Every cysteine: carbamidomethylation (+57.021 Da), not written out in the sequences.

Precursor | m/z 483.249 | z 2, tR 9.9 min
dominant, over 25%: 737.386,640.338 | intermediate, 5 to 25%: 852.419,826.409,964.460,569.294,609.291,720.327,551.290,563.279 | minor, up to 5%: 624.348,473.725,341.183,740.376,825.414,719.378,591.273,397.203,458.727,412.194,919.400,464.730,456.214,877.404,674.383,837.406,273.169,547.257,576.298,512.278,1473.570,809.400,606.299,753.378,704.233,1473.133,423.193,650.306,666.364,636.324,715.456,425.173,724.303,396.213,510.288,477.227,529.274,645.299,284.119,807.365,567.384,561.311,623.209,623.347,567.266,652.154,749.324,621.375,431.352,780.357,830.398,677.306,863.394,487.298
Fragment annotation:
| m/z | ion |
|---|---|
| 737.386 | y7+ |
| 640.338 | y6+ |
| 852.419 | y8+ |
| 569.294 | y5+ |
| 551.290 | y5-H2O+ |
| 341.183 | y3+ |
| 719.378 | y7-H2O+ |
| 397.203 | b4+ |
| 456.214 | y4+ |
| 423.193 | int(IDGH) |
| 510.288 | b5+ |
| 284.119 | int(DPA) |
Top candidate: LDPAIDGHK, 99%
Molecular formula: C42H68N12O14
Calculated monoisotopic mass: 964.4978 Da
Cleavages seen: 6 of 8
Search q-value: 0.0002
Protein match: Amine oxidase (PDIGIT_LOCUS6462, A0A9W4XIQ2)
Residues: 465-473
Taxon: Periconia digitata
Neutral mass: 964.483 Da
Order taken from the database: G7-K9

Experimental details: This one is from Periconia digitata. Sample conditions: strain: Y3 (CNCM I-4278); material: mycelium. Protease used: trypsin. MS instrument: timsTOF Pro.